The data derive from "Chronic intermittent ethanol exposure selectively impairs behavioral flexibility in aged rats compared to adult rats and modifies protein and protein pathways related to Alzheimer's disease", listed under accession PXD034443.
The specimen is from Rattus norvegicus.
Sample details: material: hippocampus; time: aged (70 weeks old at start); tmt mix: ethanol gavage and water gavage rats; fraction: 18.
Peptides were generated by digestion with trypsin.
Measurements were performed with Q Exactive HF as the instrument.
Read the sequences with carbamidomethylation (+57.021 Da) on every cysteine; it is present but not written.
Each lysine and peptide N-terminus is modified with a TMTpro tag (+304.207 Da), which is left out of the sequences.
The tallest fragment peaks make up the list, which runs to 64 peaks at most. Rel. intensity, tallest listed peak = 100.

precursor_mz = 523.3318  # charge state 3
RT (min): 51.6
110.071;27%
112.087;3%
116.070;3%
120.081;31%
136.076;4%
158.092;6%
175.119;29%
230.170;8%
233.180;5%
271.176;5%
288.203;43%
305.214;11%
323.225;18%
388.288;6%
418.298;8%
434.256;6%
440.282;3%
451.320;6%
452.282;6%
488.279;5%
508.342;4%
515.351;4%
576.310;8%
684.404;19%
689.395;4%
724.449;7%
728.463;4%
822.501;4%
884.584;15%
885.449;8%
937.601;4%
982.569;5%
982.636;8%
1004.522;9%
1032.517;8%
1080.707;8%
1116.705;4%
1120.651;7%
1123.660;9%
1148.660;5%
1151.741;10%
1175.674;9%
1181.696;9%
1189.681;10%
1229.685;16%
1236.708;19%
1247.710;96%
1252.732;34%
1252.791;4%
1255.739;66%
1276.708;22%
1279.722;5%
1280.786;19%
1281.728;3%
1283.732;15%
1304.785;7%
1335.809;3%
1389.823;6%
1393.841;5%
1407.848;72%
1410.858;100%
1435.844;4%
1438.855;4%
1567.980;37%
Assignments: [(175.119, "y1"), (288.203, "y2"), (488.279, "y4"), (684.404, "y6"), (1116.705, "y7"), (452.282, "b1"), (884.584, "b2"), (1080.707, "b4"), (1151.741, "b5"), (1280.786, "b6"), (158.092, "y1-NH3"), (271.176, "y2-NH3"), (1252.791, "a6"), (1567.980, "parent"), (112.087, "imm R-NH3"), (120.081, "imm F"), (305.214, "cleaved tag")]
Top candidate: FKPVAELR - very strong, 99%
Modified residues: only the fixed ones; Molecular formula: C61[13C]14H124N14[15N]4O17; Theoretical neutral mass: 1566.9743 Da; Error: -0.5 ppm; Bonds covered: 6 of 7; Taxon: Rattus norvegicus; Neutral mass: 1566.974 Da; Order taken from the database: P3-V4